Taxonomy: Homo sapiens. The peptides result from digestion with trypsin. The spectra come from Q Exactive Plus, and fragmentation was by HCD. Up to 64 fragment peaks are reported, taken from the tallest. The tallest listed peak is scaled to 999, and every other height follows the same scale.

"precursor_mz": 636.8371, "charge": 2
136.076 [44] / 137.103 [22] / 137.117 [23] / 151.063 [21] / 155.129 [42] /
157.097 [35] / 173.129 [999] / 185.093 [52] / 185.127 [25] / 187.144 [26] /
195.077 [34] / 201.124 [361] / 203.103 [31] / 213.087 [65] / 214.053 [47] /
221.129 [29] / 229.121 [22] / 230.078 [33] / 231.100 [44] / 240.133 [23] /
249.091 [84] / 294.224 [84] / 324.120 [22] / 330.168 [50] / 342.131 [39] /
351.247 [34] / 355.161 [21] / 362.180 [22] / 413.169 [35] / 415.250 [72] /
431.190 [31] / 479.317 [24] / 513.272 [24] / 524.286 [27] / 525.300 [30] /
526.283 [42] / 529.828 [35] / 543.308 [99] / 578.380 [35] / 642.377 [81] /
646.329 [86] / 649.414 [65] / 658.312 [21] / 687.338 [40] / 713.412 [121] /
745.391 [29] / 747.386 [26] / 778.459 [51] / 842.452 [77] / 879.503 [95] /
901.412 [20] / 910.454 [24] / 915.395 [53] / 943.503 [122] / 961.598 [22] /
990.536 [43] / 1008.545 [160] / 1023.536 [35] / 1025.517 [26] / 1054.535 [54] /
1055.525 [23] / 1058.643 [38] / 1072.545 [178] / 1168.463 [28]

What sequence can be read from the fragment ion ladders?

A precursor at m/z 636.8371 with charge 2+ means a neutral mass of 1271.660 Da.

For the y series, read from the C-terminus and start from water plus a proton (19.018):
y1 155.129: +136.111 = K(+8.01)
y3 415.250: +260.121 = a gap (could be L/I + M(+15.99), or P + Y, in either order)
y4 543.308: +128.058 = Q
y5 642.377: +99.069 = V
y6 713.412: +71.035 = A
y7 842.452: +129.040 = E
y8 943.503: +101.051 = T
y9 1072.545: +129.042 = E
Subtracting the last y ion from MH+: 200.12 = a gap (could be L/I + S, or T + V, in either order)

b series (read from the N-terminus; start 1.007, a proton):
b2 201.124: +200.117 = a gap (could be L/I + S, or T + V, in either order)
b3 330.168: +129.044 = E

These steps get as far as {200.117}ETEAVQ{260.121}K[+8.0142], leaving the gaps open.

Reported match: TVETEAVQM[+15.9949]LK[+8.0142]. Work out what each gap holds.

200.117 Da is TV, whose residues add up to 200.116.
260.121 Da is M[+15.9949]L, whose residues add up to 260.119.
Its calculated mass is 1271.652 Da, and the precursor gives 1271.660.

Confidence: 99%
Annotated peaks:
a2	173.129
b2	201.124
y9	1072.545
y9-CH4SO	1008.545
y8	943.503
y6	713.412
y4	543.308
y8-CH4SO	879.503
y5	642.377
y7	842.452
y3	415.250
int(ET-H2O)	213.087
y6-CH4SO	649.414
y9-H2O	1054.535
y7-CH4SO	778.459
b3	330.168
int(ET)	231.100
y1	155.129
y4-NH3	526.283
y5-CH4SO	578.380
y3-CH4SO	351.247
int(ET-CO)	203.103
y4-H2O	525.300
y1-H2O	137.117
y9-NH3	1055.525
int(VE)	229.121